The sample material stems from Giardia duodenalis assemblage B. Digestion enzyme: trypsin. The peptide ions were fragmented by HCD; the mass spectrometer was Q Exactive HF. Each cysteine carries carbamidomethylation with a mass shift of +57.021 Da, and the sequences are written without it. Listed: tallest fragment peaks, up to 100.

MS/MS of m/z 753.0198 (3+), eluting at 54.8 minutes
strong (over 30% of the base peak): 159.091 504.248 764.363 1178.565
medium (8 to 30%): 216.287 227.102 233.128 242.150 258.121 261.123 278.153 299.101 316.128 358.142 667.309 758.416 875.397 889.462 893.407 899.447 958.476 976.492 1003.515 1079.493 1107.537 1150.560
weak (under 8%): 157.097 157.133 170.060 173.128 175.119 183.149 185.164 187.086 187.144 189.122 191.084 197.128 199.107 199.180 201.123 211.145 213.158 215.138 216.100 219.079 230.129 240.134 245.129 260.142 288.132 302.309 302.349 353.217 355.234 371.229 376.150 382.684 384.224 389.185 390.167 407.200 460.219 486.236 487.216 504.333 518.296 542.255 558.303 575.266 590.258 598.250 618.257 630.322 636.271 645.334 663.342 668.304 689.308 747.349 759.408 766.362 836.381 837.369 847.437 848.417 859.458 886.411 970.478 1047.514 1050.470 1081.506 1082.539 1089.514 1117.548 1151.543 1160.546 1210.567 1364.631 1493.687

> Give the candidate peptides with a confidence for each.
{"KGPFQSLMSMAWEPYPEMK": "almost certain, 99%"}

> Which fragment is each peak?
159.091: Imm-W
173.128: internal-SL-CO
191.084: internal-MS-CO
199.107: internal-EP-CO
201.123: internal-SL
219.079: internal-MS
227.102: internal-EP
245.129: internal-PF
260.142: y2-H2O
261.123: y2-NH3
278.153: y2
288.132: internal-WE-CO
316.128: internal-WE
358.142: internal-PEM
382.684: y6²⁺
389.185: y3-H2O
390.167: y3-NH3
407.200: y3
460.219: internal-PFQS
486.236: y4-H2O
487.216: y4-NH3
504.248: y4
558.303: b5
618.257: internal-PYPEM
645.334: b6
667.309: y5
747.349: b13²⁺
758.416: b7
764.363: y6
875.397: y7-H2O
889.462: b8
893.407: y7
958.476: b9-H2O
976.492: b9
1079.493: y8
1089.514: b10-H2O
1107.537: b10
1160.546: b11-H2O
1178.565: b11
1364.631: b12
1493.687: b13

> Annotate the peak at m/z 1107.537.
The peak at m/z 1107.537 belongs to b10, i.e. the first 10 residues (KGPFQSLMSM), charge 1+.

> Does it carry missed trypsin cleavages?
1 missed, following K1.

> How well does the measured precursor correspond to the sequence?
Error -1.9 ppm vs. calculated m/z 753.0212.